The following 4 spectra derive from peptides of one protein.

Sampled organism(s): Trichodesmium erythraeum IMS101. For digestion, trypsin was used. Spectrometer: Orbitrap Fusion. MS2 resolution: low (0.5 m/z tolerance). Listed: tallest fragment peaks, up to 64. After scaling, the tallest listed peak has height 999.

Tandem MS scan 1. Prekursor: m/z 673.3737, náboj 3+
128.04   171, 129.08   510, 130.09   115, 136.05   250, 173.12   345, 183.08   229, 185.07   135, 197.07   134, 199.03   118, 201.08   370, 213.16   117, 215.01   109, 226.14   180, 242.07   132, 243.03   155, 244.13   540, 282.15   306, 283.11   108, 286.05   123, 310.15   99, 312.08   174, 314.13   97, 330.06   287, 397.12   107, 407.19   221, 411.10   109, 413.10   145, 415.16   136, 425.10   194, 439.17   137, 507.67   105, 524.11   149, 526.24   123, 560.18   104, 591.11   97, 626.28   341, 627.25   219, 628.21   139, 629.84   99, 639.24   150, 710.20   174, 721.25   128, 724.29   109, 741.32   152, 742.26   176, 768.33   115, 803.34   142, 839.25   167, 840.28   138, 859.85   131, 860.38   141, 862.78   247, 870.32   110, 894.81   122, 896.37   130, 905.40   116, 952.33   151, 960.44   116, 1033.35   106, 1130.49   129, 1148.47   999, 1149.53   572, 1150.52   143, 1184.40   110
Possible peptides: {"VTVLESLKPVLESSEYPK": 0.99}
Peak assignments:
m/z 129.08: y1-H2O
m/z 136.05: Y immonium
m/z 173.12: a2
m/z 183.08: b2-H2O
m/z 201.08: b2
m/z 226.14: y2-H2O
m/z 244.13: y2
m/z 282.15: b3-H2O
m/z 312.08: y5++
m/z 407.19: y3
m/z 413.10: b4
m/z 524.11: b5-H2O
m/z 526.24: y9++
m/z 639.24: y11++
m/z 710.20: y6
m/z 724.29: b7-H2O
m/z 742.26: b7
m/z 803.34: y14++
m/z 839.25: y7
m/z 860.38: y15++
m/z 870.32: b8
m/z 952.33: y8
m/z 960.44: y17++
m/z 1148.47: y10
m/z 1149.53: y10 isotope

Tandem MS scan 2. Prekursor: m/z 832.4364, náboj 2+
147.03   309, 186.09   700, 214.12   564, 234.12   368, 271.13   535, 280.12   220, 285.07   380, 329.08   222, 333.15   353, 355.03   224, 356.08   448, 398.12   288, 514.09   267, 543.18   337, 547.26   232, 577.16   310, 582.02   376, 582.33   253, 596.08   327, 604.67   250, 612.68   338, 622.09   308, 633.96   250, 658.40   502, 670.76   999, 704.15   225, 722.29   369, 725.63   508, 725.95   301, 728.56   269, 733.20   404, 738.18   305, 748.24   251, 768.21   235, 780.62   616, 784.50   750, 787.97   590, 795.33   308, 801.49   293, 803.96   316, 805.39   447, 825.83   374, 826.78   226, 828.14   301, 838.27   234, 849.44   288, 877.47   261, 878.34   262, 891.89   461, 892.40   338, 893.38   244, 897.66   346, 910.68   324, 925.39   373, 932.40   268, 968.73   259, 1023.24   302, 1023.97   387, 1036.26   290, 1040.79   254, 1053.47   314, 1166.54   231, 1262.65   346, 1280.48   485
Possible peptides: {"NVGINLQSYQDVVSK": 0.99}
Peak assignments:
m/z 147.03: y1
m/z 186.09: a2
m/z 214.12: b2
m/z 234.12: y2
m/z 271.13: b3
m/z 333.15: y3
m/z 547.26: y5
m/z 725.95: y13++
m/z 838.27: y7
m/z 925.39: y8
m/z 1053.47: y9
m/z 1166.54: y10
m/z 1280.48: y11

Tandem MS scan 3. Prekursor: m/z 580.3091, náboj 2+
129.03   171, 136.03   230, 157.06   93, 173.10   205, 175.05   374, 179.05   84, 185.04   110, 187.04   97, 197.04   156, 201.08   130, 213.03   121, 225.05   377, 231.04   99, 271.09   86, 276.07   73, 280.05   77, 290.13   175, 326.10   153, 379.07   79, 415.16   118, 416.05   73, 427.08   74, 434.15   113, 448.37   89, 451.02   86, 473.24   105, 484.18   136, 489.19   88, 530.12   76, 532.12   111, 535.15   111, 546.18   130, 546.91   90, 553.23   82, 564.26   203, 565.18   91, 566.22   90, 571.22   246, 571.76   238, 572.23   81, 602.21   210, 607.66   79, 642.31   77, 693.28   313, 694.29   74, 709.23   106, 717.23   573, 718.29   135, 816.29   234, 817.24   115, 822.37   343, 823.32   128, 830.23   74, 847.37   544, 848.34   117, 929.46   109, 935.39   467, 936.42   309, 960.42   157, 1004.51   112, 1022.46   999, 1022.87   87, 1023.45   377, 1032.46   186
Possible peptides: {"HSLEEIYIR": 0.99}
Peak assignments:
m/z 136.03: Y immonium
m/z 157.06: y1-H2O
m/z 175.05: y1
m/z 197.04: a2
m/z 225.05: b2
m/z 271.09: y2-NH3
m/z 434.15: y3-NH3
m/z 564.26: y4
m/z 565.18: y4 isotope
m/z 571.22: precursor-H2O++
m/z 693.28: y5
m/z 694.29: y5 isotope
m/z 709.23: b6
m/z 822.37: y6
m/z 823.32: y6 isotope
m/z 935.39: y7
m/z 936.42: y7 isotope
m/z 1022.46: y8

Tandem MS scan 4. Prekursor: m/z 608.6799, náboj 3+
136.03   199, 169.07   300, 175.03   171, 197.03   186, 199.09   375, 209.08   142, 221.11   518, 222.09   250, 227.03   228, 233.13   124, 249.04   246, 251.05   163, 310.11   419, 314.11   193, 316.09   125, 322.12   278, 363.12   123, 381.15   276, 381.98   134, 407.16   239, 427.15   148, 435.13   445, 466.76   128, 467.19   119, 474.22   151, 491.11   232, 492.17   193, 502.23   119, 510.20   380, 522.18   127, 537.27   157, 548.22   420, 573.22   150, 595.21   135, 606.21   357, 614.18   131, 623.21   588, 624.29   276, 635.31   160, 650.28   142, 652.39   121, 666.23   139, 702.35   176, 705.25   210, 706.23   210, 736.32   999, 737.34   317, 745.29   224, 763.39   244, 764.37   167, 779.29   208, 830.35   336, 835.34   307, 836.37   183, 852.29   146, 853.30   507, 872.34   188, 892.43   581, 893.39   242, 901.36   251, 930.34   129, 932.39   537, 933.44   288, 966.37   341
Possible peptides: {"ILAHLSQEPVLIEAYK": 0.99}
Peak assignments:
m/z 136.03: Y immonium
m/z 199.09: a2
m/z 209.08: b2-H2O
m/z 227.03: b2
m/z 310.11: y2
m/z 363.12: y3-H2O
m/z 381.15: y3
m/z 407.16: a4
m/z 435.13: b4
m/z 466.76: y8++
m/z 510.20: y4
m/z 548.22: b5
m/z 595.21: y10++
m/z 606.21: y5-NH3
m/z 623.21: y5
m/z 624.29: y5 isotope
m/z 635.31: b6
m/z 736.32: y6
m/z 737.34: y6 isotope
m/z 745.29: b7-H2O
m/z 763.39: b7
m/z 830.35: b15-H2O++
m/z 835.34: y7
m/z 836.37: y7 isotope
m/z 892.43: b8
m/z 893.39: b8 isotope
m/z 932.39: y8
m/z 933.44: y8 isotope

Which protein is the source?
DNA polymerase I (Tery_0546, Q118S8).

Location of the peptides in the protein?
VTVLESLKPVLESSEYPK (429-446), HSLEEIYIR (485-493), NVGINLQSYQDVVSK (497-511), ILAHLSQEPVLIEAYK (816-831).

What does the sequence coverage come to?
58 of 1045 residues (6%).